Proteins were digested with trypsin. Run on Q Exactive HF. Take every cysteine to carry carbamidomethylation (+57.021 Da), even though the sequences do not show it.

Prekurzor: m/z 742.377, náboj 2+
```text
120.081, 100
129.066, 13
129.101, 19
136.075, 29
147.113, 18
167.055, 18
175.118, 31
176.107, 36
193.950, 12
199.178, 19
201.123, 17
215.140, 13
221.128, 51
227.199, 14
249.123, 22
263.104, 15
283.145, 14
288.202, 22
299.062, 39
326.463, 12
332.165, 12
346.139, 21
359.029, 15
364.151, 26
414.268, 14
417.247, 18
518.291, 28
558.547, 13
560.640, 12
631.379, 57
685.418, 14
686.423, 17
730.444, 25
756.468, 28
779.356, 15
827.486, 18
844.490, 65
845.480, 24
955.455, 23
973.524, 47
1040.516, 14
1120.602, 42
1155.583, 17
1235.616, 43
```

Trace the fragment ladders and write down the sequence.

Neutral mass 1482.739 Da (precursor m/z 742.377, 2+).

y ions read from the C-terminal end; the starting point is water plus a proton (19.018):
y1 175.118: +156.100 = R
y2 288.202: +113.084 = L/I
y3 417.247: +129.045 = E
y4 518.291: +101.044 = T
y5 631.379: +113.088 = L/I
y6 730.444: +99.065 = V
y7 844.490: +114.046 = N
y8 973.524: +129.034 = E
y9 1120.602: +147.078 = F
y10 1235.616: +115.014 = D
The gap from the last y ion to the whole peptide (MH+) is 248.13, which corresponds to tentatively F + T, order unknown

b ladder as read from the N-terminus, with a proton (1.007) as the base:
b2 249.123: +248.116 = tentatively F + T, order unknown
b3 364.151: +115.028 = D

Combined: <gap 248.116>DFENVLTELR. These steps give only the mass of each gap. I and L are not distinguished.

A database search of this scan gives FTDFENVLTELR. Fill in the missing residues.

The gap of 248.116 is FT, calculated 248.116.
Calculated mass 1482.735 Da; observed 1482.739 Da.

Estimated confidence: confident
Ion assignments: 175.118 (y1+), 288.202 (y2+), 417.247 (y3+), 518.291 (y4+), 631.379 (y5+), 730.444 (y6+), 844.490 (y7+), 973.524 (y8+), 1120.602 (y9+), 1235.616 (y10+), 249.123 (b2+), 364.151 (b3+), 346.139 (b3-H2O+), 221.128 (a2+), 215.140 (int(LT)), 263.104 (int(DF)), 120.081 (F immonium)